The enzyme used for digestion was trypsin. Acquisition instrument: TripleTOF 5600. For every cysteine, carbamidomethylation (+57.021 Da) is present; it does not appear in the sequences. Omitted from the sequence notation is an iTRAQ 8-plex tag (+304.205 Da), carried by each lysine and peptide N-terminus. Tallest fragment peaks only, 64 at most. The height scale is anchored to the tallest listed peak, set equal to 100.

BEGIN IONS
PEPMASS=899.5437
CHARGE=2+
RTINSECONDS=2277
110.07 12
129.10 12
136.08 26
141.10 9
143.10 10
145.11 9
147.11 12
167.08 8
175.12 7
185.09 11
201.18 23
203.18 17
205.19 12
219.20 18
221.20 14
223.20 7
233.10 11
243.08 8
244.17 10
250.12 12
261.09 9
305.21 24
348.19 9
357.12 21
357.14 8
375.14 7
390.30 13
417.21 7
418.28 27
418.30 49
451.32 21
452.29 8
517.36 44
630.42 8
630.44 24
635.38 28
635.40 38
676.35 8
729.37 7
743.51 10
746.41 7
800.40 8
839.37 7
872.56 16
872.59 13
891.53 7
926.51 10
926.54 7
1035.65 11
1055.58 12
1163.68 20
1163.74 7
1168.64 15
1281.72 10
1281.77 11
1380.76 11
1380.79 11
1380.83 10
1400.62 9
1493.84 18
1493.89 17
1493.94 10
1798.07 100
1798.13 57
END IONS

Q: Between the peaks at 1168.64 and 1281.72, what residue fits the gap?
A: Gap: 113.08 | Match: leucine or isoleucine (L/I) | Residue mass: 113.08

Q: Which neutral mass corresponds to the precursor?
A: Neutral mass = 2 × (m/z − 1.00728) = 1797.073 Da.

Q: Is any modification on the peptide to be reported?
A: Negative.

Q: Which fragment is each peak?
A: 451.32 is y1 +K; 635.40 is y3 +PS; 926.54 is y5 +YQ; 1055.58 is y6 +E; 1168.64 is y7 +L; 1281.72 is y8 +I; 1380.79 is y9 +V; 418.30 is b1 +I; 517.36 is b2 +V; 630.44 is b3 +I; 743.51 is b4 +L; 872.56 is b5 +E; 1035.65 is b6 +Y; 1163.68 is b7 +Q; 390.30 is a1; 1798.07 is parent; 136.08 is imm Y; 305.21 is whole tag

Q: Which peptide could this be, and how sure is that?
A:
* IVILEYQPSK | high, 99%

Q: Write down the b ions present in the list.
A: b1, b2, b3, b4, b5, b6 and b7.

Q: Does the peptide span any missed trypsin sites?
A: None.

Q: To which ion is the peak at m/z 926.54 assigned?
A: For m/z 926.54, the assignment is y5: the last 5 residues (YQPSK), charge 1+.